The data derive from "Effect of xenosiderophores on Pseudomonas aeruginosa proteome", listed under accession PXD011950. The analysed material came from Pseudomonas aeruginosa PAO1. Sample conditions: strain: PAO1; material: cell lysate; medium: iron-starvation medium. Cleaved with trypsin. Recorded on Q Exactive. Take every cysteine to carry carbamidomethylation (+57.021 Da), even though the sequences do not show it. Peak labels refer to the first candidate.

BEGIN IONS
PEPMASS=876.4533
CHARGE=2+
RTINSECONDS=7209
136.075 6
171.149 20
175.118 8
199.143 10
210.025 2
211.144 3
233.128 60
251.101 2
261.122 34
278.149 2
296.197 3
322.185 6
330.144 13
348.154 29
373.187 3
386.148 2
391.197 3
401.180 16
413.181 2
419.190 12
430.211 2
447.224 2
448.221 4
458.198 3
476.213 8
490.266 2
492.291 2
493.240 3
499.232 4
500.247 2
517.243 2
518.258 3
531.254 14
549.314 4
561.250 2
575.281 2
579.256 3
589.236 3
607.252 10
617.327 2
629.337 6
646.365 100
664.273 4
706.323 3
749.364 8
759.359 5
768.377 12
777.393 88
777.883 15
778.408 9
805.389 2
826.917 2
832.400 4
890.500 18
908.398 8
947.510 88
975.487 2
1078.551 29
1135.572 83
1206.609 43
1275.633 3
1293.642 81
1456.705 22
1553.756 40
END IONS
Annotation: 175.12 (y1 +R), 322.19 (y2 +F), 492.29 (y4 +GI), 549.31 (y5 +G), 646.37 (y6 +P), 947.51 (y9 +GLM), 1078.55 (y10 +M), 1135.57 (y11 +G), 1206.61 (y12 +A), 1293.64 (y13 +S), 1456.71 (y14 +Y), 1553.76 (y15 +P), 826.92 (y16^2 +V), 199.14 (b2 +VV), 296.20 (b3 +P), 617.33 (b6 +YSA), 805.39 (b8 +GM), 975.49 (b10 +GL), 629.34 (y6-17), 1275.63 (y13-18), 768.38 (y15-18^2), 171.15 (a2), 777.39 (a8), 233.13 (int(PY-28)), 251.10 (int(YS)), 261.12 (int(PY)), 330.14 (int(PYS-18)), 348.15 (int(PYS)), 419.19 (int(PYSA)), 447.22 (int(VPYS)), 476.21 (int(PYSAG)), 607.25 (int(PYSAGM)), 136.08 (immonium Y)
Candidate sequences:
#1 VVPYSAGMGLMPGGIFR - 99%
Formula: C80H126N20O20S2 | Theoretical neutral mass: 1750.8899 Da | Precursor mass error: +1.2 ppm | Intensity explained: 84% | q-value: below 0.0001 | Organism: Pseudomonas aeruginosa | Residues whose order the peaks leave open: G9-L10, G14-I15